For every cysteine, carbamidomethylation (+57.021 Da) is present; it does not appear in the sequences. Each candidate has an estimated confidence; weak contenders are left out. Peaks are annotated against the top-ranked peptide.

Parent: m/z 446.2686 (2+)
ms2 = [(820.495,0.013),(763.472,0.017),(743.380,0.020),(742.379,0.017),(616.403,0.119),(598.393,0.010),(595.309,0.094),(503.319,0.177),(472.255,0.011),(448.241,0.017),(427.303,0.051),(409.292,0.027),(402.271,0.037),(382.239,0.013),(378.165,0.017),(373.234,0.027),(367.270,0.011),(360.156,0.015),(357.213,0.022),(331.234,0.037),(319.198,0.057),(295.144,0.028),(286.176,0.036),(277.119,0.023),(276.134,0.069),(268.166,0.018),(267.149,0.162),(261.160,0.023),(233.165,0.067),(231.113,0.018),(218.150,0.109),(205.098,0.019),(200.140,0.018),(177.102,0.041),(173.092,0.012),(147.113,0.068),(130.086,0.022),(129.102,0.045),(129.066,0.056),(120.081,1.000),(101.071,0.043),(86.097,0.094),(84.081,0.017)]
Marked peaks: 147.113 [y1] | 218.150 [y2] | 331.234 [y3] | 402.271 [y4] | 503.319 [y5] | 616.403 [y6] | 763.472 [y7] | 382.239 [y7^2+] | 820.495 [y8] | 129.066 [b2] | 276.134 [b3] | 129.102 [y1-H2O] | 130.086 [y1-NH3] | 200.140 [y2-H2O] | 598.393 [y6-H2O] | 373.234 [y7-H2O^2+] | 472.255 [b5-H2O] | 101.071 [a2] | 173.092 [internal TA] | 177.102 [internal GF-CO] | 205.098 [internal GF] | 233.165 [internal FL-CO] | 261.160 [internal FL] | 268.166 [internal LTA-H2O] | 286.176 [internal LTA] | 357.213 [internal TAIA] | 84.081 [immonium K-NH3] | 86.097 [immonium L/I] | 120.081 [immonium F]
Top candidate: AGFLTAIAK
Estimated confidence: very high
Other contenders: none in contention
Calculated mass: 890.5226 Da
Precursor error: +0.1 ppm
Share of listed intensity explained: 80%
Bonds covered: 8 of 8
Species: Synechocystis sp.
Measured neutral mass: 890.523 Da
Order taken from the database: none
Likely co-fragmented peptide: FFFETAK, 2+, precursor 445.23. Ions: 295.144 [b2] | 319.198 [y3] | 448.241 [y4] | 595.309 [y5] | 742.379 [y6]

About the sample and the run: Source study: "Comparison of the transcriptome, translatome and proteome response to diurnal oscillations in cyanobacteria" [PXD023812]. The sample was taken from Synechocystis sp. PCC 6803 substr. GT-I. Proteolysis: trypsin. Spectra from Q Exactive HF, fragmentation method HCD.